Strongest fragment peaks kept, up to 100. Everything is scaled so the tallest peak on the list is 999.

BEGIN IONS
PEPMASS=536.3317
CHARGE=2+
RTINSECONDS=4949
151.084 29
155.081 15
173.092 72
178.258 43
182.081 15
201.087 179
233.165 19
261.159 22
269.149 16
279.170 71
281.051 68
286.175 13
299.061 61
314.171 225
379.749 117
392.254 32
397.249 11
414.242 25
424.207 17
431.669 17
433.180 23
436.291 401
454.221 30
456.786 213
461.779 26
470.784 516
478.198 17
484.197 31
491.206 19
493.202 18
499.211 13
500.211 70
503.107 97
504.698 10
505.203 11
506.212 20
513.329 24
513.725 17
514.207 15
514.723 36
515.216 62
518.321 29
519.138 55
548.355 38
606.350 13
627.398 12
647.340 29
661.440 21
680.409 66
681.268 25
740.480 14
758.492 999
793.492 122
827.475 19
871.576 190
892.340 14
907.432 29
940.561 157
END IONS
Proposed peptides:
  AELPLRLFL, very strong, 99%
PTMs: none
Chemical formula: C52H86N12O12
Calculated monoisotopic mass: 1070.6488 Da
Intensity explained: 72%
Cleavages seen: 7 of 8
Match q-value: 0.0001
Source protein: Vacuolar protein sorting-associated protein 35 (VPS35, Q96QK1)
Labelled peaks:
mz,ion
758.49,y6
470.78,b8^2+
436.29,y7^2+
314.17,b3
871.58,y7
201.09,b2
940.56,b8
793.49,b7
379.75,y6^2+
173.09,a2
279.17,y2
680.41,b6
548.36,y4
392.25,y3
461.78,b8-H2O^2+
261.16,y2-H2O
661.44,y5
286.18,a3
627.40,int(PLRLF)
397.25,b7^2+

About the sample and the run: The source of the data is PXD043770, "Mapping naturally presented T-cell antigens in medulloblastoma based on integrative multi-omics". The origin of the sample is Homo sapiens. Recorded for this sample: material: brain tumor tissue; clinical group: medulloblastoma; extract: HLA class I immunoprecipitation (W6/32). The workflow contained no protease digestion step. The instrument in this experiment was Orbitrap Fusion Lumos; ions were fragmented by CID.